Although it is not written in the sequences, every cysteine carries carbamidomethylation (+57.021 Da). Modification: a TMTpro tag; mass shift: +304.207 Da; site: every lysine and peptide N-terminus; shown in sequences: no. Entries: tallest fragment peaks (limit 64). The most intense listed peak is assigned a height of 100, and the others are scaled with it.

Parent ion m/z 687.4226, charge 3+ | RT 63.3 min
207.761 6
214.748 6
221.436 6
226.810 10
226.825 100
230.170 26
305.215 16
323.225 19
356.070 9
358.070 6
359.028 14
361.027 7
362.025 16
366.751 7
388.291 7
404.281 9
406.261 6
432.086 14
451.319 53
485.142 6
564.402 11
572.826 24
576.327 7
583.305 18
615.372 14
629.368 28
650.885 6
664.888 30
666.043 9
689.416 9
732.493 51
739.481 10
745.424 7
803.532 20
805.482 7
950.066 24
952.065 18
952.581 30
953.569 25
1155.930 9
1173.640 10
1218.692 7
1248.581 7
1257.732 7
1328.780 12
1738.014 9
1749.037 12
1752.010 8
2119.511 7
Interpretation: YN(+0.98)KEIAPALK (firm, 98%)
Monoisotopic mass: 2059.2499 Da
Cleavages seen: 6 of 9
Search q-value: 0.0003
From protein: Large ribosomal subunit protein uL5 (rplE, Q6MJ25)
Residues: 8-17
Taxon: Bdellovibrio bacteriovorus
Neutral mass: 2059.246 Da
Residues the ladder does not order: Y1-N2, K3-E4, P7-A8
Peak annotations:
mz,ion
451.32,y1
732.49,y4
664.89,b6(2+)
629.37,b5(2+)
572.83,b4(2+)
803.53,y5
583.31,b2
305.22,intact tag
1328.78,b6
564.40,y2
739.48,y8(2+)
805.48,b9(2+)
1257.73,b5
366.75,y4(2+)

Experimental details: Cleavage enzyme: trypsin. Which instrument? Orbitrap Fusion Lumos.